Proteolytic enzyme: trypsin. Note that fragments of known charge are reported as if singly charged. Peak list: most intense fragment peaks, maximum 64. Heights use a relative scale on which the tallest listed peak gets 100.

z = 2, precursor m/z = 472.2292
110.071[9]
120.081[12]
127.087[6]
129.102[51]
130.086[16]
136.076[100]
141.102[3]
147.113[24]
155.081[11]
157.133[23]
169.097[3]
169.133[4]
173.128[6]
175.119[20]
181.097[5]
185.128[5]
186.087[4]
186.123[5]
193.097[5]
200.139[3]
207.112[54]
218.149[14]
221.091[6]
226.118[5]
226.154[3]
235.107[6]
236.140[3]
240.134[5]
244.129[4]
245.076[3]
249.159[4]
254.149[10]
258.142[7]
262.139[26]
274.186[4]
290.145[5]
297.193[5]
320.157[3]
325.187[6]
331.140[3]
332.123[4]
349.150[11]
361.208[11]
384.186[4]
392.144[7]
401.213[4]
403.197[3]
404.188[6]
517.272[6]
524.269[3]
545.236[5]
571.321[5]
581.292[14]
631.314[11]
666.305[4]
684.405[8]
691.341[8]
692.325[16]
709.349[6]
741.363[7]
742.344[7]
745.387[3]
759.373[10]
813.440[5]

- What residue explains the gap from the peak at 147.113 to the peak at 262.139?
  gap=115.026; residue=aspartate (D); residue mass=115.027

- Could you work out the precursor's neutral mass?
  Multiplying (m/z − 1.00728) by 2 gives a neutral mass of 942.444 Da.

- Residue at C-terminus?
  K, lysine.

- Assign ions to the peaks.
  y1 +K 147.113, y2 +D 262.139, y3 +V 361.208, y4 +Y 524.269, y5 +G 581.292, y6 +Q 709.349, b2 +AY 235.107, y1-H2O 129.102, y1-NH3 130.086, y2-H2O 244.129, y6-H2O 691.341, y6-NH3 692.325, a2 207.112, int QG 186.087, int GY-CO 193.097, int GY 221.091, int GYV 320.157, int YQG 349.150, Y immonium 136.076

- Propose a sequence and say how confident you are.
  * AYQGYVDK (99%)

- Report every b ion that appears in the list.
  b2.